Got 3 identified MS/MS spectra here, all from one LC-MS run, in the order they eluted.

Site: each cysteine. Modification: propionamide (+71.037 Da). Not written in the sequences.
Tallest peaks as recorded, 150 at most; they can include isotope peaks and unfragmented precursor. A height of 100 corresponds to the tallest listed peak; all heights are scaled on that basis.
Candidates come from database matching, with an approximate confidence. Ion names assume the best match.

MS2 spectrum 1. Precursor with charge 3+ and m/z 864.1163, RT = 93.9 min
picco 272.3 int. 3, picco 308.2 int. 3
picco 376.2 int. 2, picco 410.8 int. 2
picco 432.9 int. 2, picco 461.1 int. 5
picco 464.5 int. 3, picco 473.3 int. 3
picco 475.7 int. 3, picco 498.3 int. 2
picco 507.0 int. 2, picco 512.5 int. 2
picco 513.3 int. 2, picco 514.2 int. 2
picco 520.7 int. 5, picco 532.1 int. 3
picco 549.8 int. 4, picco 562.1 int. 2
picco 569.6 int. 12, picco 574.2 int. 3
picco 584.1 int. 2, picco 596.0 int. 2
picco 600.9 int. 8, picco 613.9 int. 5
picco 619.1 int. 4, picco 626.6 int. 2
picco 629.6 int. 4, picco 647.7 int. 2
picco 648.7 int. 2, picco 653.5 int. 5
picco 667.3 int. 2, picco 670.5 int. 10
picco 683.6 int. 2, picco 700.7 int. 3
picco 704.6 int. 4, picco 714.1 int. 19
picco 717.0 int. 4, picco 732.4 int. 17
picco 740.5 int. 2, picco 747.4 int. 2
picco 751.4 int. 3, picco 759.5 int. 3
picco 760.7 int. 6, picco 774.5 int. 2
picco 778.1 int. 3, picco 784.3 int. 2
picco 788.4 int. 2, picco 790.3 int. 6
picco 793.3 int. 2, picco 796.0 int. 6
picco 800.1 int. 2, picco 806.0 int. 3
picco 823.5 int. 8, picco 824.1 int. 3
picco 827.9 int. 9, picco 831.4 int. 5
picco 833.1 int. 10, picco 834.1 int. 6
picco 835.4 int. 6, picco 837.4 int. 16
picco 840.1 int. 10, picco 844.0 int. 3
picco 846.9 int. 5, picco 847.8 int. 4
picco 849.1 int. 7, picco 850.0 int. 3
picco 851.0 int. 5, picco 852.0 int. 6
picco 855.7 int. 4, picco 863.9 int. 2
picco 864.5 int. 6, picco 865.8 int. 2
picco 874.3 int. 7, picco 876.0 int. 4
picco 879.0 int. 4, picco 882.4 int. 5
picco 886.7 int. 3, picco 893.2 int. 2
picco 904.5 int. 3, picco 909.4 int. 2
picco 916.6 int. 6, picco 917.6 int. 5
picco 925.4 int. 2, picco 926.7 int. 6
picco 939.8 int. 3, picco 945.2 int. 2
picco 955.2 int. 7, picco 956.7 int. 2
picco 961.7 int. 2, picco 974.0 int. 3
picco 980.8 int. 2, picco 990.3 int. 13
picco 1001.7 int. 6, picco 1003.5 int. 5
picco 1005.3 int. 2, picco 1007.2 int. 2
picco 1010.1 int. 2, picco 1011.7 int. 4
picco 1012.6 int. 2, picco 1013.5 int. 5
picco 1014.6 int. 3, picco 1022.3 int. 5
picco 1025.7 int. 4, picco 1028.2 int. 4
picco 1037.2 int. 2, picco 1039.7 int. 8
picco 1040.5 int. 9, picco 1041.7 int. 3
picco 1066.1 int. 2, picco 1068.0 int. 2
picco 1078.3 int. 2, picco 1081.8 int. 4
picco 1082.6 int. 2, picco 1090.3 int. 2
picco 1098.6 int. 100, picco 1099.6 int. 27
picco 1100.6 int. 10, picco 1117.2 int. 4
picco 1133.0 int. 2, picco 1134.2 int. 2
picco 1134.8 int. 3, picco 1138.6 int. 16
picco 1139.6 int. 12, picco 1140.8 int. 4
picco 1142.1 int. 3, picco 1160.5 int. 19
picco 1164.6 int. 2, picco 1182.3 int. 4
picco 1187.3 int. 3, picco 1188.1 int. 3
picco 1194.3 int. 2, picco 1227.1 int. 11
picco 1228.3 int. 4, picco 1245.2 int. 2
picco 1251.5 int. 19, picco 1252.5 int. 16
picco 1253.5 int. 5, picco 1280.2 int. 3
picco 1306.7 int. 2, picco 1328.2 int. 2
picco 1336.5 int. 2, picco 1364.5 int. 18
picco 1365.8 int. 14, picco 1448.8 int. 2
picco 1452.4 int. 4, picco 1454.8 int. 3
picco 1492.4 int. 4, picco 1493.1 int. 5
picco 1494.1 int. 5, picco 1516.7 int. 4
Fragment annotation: y2 272.3 | y6 759.5 | y8 1001.7 | y9 1098.6 | y11++ 670.5 | y14++ 833.1 | b8 1039.7 | b9 1138.6 | b10 1251.5 | b19++ 1160.5 | y9 M+1 1099.6 | b9 M+1 1139.6 | b10 M+1 1252.5
ID: TFYRDQDIVILKPQNPNFEPR
Probability: 0.99
Could also be: none close

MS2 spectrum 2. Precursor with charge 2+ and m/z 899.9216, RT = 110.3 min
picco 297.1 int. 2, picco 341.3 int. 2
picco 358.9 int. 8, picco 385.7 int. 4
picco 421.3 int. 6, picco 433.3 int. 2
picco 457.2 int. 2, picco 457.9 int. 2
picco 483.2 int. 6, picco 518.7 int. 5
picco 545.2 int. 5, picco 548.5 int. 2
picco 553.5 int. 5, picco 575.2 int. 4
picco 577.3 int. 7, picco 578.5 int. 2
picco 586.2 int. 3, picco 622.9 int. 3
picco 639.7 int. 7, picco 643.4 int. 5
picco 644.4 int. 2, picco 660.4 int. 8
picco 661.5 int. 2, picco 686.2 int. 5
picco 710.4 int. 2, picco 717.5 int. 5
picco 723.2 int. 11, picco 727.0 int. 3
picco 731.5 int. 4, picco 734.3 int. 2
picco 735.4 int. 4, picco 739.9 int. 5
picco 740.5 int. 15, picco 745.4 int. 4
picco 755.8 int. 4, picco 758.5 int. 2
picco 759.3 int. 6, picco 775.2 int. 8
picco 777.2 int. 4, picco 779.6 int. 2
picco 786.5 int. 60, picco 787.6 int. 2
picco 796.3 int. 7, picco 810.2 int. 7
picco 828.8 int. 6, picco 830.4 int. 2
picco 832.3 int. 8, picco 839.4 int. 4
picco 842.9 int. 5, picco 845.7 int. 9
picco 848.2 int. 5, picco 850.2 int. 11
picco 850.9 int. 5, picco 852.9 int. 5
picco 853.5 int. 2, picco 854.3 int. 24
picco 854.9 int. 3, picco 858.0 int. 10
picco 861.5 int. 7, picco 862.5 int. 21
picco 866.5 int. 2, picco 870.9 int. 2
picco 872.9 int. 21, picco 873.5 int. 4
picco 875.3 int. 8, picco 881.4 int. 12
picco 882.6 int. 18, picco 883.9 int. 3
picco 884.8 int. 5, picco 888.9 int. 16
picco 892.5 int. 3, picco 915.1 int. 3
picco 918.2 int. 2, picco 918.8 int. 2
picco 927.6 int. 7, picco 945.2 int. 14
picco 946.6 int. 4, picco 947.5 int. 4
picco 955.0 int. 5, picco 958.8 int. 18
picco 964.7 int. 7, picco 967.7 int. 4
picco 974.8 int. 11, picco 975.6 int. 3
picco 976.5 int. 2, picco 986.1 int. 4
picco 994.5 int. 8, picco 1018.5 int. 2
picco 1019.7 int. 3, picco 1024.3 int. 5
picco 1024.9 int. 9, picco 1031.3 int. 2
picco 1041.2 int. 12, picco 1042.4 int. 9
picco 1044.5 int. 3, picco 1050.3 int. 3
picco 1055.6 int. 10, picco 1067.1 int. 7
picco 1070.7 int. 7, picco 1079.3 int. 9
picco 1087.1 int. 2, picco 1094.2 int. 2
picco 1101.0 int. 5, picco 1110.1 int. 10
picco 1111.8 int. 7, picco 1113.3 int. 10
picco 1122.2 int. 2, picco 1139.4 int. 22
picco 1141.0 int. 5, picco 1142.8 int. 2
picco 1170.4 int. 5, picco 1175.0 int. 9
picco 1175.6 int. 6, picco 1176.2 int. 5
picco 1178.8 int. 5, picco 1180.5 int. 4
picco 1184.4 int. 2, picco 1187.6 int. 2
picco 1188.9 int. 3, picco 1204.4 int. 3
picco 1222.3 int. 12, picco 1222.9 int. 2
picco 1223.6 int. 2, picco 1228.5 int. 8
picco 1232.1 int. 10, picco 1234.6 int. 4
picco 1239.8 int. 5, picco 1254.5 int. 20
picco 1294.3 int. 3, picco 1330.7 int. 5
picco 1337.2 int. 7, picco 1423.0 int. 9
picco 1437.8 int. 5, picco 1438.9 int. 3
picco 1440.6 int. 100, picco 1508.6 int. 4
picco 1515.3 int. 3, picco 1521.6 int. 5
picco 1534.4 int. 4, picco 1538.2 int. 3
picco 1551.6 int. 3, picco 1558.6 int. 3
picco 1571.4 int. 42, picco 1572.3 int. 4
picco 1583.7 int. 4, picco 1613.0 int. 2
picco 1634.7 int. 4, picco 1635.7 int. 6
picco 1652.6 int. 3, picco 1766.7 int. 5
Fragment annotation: y5 577.3 | y6 740.5 | y7 854.3 | y9 1024.3 | y10 1139.4 | y11 1254.5 | y12 1440.6 | y13 1571.4 | y13++ 786.5 | b3 358.9 | b4 545.2 | b5 660.4 | b6 775.2 | b8 945.2 | b10 1222.3 | b13 1551.6 | b14 1652.6 | y6-NH3 723.2 | b9-H2O 1041.2 | b10-H2O 1204.4 | b13-NH3 1534.4 | b5 M+1 661.5 | y13 M+1 1572.3
ID: NIMWDDGLNYDTLTK
Probability: 0.99
Could also be: none close

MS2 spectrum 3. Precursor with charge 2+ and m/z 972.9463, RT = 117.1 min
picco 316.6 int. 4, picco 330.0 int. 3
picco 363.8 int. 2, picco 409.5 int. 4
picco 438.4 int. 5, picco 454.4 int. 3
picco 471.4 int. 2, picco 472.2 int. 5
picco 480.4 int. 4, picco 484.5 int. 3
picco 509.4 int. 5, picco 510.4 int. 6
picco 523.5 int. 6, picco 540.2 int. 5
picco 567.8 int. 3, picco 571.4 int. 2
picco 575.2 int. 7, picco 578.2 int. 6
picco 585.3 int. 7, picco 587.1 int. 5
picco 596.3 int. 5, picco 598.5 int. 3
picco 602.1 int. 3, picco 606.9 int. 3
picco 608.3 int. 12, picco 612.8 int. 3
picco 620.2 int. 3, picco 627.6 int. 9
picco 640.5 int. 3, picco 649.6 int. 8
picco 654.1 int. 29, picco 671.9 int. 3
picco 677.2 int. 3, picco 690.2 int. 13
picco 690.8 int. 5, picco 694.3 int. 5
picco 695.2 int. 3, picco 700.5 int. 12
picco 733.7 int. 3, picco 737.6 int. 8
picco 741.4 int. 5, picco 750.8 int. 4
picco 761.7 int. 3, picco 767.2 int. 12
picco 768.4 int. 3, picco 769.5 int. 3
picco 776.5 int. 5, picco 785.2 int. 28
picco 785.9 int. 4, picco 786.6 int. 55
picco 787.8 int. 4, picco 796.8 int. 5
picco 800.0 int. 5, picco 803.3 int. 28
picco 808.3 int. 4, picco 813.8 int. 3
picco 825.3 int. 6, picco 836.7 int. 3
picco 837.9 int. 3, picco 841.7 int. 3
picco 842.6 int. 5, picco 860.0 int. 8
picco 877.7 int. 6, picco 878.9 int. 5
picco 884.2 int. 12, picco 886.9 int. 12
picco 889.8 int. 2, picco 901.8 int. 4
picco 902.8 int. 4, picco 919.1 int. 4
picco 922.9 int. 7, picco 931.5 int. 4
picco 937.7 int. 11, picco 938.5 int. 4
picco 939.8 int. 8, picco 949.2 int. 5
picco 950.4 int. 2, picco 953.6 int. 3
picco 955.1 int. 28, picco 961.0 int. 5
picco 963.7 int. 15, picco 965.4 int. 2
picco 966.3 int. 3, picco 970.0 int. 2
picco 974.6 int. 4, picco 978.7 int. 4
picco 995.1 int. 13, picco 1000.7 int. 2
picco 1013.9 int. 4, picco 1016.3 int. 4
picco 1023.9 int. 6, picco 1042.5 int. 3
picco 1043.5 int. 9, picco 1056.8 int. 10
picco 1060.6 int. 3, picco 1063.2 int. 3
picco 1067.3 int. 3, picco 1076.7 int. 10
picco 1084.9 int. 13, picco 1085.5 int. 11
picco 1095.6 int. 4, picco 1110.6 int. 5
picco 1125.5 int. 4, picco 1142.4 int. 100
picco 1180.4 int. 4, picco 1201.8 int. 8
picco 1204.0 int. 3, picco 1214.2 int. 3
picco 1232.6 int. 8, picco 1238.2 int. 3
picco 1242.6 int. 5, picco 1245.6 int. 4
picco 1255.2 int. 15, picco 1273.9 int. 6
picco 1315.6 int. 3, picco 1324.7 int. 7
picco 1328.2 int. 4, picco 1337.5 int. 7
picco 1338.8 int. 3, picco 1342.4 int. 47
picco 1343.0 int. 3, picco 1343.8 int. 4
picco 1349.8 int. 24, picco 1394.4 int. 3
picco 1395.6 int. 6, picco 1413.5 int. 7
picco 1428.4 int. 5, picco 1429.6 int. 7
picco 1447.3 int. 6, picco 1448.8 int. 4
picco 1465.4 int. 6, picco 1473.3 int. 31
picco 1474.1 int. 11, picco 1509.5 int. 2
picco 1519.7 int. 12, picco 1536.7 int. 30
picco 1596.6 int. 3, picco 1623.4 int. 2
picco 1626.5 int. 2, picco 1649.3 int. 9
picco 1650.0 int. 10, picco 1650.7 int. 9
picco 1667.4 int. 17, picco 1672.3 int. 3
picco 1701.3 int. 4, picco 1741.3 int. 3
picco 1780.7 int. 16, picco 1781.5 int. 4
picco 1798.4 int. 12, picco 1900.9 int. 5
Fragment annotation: y5 608.3 | y7 884.2 | y9 1085.5 | y10 1142.4 | y11 1255.2 | y12 1342.4 | y13 1473.3 | y13++ 737.6 | y16++ 886.9 | y17++ 937.7 | b5 472.2 | b7 690.2 | b8 803.3 | b13 1337.5 | b14 1465.4 | b15 1536.7 | b16 1667.4 | b17 1798.4 | y9-H2O 1067.3 | b6-H2O 585.3 | b8-H2O 785.2 | b11-H2O 1043.5 | b15-NH3 1519.7 | b16-NH3 1650.7 | b17-H2O 1780.7 | a6 575.2 | precursor-H2O++ 963.7 | y13 M+1 1474.1
ID: ATGEIMSIGNSFEQAMMK
Probability: 0.99
Could also be: none close

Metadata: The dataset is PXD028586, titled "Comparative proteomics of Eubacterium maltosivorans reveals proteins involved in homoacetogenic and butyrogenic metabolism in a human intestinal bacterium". Origin (species): Eubacterium maltosivorans. Eubacterium maltosivorans, a human intestinal acetogen, was grown on lactate plus acetate, on H2/CO2, or on glucose to find proteins involved in lactate use and in the Wood-Ljungdahl pathway. Cell proteomes from each growth condition (three biological replicates each) were compared. Cells harvested at late exponential phase; in-stage-tip preparation with DTT reduction, acrylamide alkylation, on-tip trypsin digestion on C18 membranes; nanoLC-MS/MS on an LTQ-Orbitrap XL. Sample conditions: material: cells; time: late exponential phase. Digestion enzyme: trypsin. Note that fragmentation was by CID. Expect fragment mass errors of up to 0.5 m/z.